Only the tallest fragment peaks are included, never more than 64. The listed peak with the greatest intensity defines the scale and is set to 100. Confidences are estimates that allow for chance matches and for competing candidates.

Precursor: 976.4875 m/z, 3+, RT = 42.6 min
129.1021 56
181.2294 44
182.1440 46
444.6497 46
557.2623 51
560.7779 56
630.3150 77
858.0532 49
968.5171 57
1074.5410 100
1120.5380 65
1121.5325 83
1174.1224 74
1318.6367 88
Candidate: NATAQAITSYVTMVTGPTPVYMPDGSVR [tentative]
Measured neutral mass: 2926.441 Da
Identified fragments:
| m/z | ion |
|---|---|
| 1318.6367 | y12 |
| 1121.5325 | y10 isotope |
| 630.3150 | y6 |
| 1120.5380 | y10 |
| 560.7779 | y10²⁺ |
| 557.2623 | b6 |

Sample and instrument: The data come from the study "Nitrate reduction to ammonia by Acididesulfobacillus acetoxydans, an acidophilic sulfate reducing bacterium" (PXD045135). The sample was sourced from Acididesulfobacillus acetoxydans. Sample details: strain: DSM 29876; material: cells; medium: anoxic basal medium with glycerol and yeast extract; time: mid-exponential phase; treatment: nitrate as electron acceptor (20 mM nitrate). Cleavage enzyme: trypsin. Instrument = Orbitrap Exploris 480; fragmentation = HCD.